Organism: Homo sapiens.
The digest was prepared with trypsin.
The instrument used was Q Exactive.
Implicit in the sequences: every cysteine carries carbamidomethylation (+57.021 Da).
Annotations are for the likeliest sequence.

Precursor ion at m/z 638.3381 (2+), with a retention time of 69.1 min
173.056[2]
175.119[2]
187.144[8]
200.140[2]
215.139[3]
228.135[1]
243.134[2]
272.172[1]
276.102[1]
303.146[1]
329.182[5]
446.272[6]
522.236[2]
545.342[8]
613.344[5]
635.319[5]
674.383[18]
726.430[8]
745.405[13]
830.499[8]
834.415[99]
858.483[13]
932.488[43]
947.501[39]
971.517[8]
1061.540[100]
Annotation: y(1) +R at 175.119, y(4) +GTI at 446.272, y(5) +V at 545.342, y(6) +E at 674.383, y(7) +C at 834.415, y(8) +I at 947.501, y(9) +N at 1061.540, b(2) +TL at 215.139, b(3) +N at 329.182, a(2) at 187.144, internal LN-CO at 200.140, internal LN at 228.135
Interpretation: TLNICEVGTIR 99%
Molecular formula: C53H94N16O18S | Theoretical neutral mass: 1274.6653 Da | Precursor error: -2.8 ppm | Backbone bonds with an ion: 7 of 10 | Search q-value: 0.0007 | Source protein: Complement component C6 (C6, P13671) | Protein positions: 908-918 | Taxon: Homo sapiens | Observed mass: 1274.662 Da | Stretches of unproven order: T1-L2, G8-I10